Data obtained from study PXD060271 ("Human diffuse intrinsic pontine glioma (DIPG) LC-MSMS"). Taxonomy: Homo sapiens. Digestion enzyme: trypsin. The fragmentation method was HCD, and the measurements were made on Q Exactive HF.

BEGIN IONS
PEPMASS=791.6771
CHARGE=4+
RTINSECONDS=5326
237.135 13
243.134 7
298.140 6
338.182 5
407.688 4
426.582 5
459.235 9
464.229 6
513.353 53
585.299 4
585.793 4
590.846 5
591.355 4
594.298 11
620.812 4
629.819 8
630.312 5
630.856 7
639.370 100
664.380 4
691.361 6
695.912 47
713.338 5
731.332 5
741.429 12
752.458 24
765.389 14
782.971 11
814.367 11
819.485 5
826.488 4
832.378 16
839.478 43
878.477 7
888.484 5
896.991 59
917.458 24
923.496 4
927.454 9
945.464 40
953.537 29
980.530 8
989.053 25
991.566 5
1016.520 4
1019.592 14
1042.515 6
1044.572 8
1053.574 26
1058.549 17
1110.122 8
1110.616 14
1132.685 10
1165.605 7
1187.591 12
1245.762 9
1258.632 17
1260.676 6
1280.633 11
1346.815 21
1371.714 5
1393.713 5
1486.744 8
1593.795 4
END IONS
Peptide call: KDGNASGTTLLEALDC[+71.0371]ILPPTRPTDKPLR
Est. probability: 99%
Other contenders: none
Chemical formula: C136H231N39O45S
Calculated mass: 3162.6707 Da
Mass error: +2.7 ppm
Matched intensity: 74%
Cleavages seen: 14 of 28
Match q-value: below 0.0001
Measured neutral mass: 3162.679 Da
Residues the ladder does not order: K1-T8, P20-R22, P23-D25, K26-R29
Ion assignments:
243.13  int(LE)
407.69  b9-H2O++
426.58  y11+++
464.23  b10-H2O++
513.35  y4
585.30  b12-H2O++
585.79  b12-NH3++
590.85  y10++
594.30  b12++
620.81  b13-H2O++
629.82  b13++
630.86  y11-NH3++
639.37  y11++
695.91  y12++
731.33  b8
752.46  y13++
814.37  b9-H2O
826.49  y7
832.38  b9
839.48  y14++
888.48  y15-NH3++
896.99  y15++
927.45  b10-H2O
945.46  b10
953.54  y16++
980.53  y17-NH3++
989.05  y17++
1044.57  y18-H2O++
1053.57  y18++
1058.55  b11
1110.12  y19++
1110.62  y19++ 13C
1187.59  b12
1258.63  b13
1371.71  b14
1486.74  b15